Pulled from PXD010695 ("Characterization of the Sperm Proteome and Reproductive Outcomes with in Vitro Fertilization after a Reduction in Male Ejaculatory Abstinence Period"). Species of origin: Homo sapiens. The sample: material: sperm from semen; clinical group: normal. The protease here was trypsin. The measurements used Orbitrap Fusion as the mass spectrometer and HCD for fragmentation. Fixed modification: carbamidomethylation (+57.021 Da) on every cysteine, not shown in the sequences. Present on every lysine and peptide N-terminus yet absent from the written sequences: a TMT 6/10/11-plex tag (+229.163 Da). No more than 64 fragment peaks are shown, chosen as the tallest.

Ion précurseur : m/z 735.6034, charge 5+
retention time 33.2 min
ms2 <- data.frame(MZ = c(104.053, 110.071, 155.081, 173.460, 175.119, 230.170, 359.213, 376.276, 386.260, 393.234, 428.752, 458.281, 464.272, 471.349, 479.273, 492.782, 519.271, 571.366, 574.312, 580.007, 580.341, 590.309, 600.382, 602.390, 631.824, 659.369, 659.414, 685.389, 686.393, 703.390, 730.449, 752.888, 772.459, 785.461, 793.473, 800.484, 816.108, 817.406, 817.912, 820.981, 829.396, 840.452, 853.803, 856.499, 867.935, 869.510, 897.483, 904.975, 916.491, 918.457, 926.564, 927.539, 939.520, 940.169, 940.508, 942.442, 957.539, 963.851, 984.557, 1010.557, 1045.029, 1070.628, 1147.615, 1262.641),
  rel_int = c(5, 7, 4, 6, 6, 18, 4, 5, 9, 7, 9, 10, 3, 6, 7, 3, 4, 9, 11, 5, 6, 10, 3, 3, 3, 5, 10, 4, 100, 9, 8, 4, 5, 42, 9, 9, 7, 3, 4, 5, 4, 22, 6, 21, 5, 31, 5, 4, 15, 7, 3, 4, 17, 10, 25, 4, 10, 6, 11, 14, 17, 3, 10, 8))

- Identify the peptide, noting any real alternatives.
  EVLDVAAGMIKPGVTTEEIDHAVHLACIAR (99%)

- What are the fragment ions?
  686.393 = b4; 785.461 = b5; 940.508 = y24^3+ M+1; 840.452 = y7; 856.499 = b6; 230.170 = whole tag; 939.520 = y8; 1045.029 = y19^2+; 916.491 = y23^3+; 1010.557 = y9; 984.557 = b8; 574.312 = y10^2+; 1147.615 = y10; 590.309 = y5; 659.414 = int. GMIK; 940.169 = y24^3+; 458.281 = b2; 793.473 = b11^2+; 703.390 = y6; 571.366 = b3; 1262.641 = y11; 816.108 = y20^3+; 918.457 = y16^2+; 110.071 = H immonium; 175.119 = y1; 471.349 = int. IK; 853.803 = y21^3+; 963.851 = y25^3+; 867.935 = y15^2+; 897.483 = y22^3+; 104.053 = M immonium; 752.888 = y13^2+; 155.081 = int. PG; 519.271 = y4; 927.539 = b7; 359.213 = b1; 817.912 = y14^2+ M+1; 631.824 = y11^2+; 602.390 = int. MIK; 817.406 = y14^2+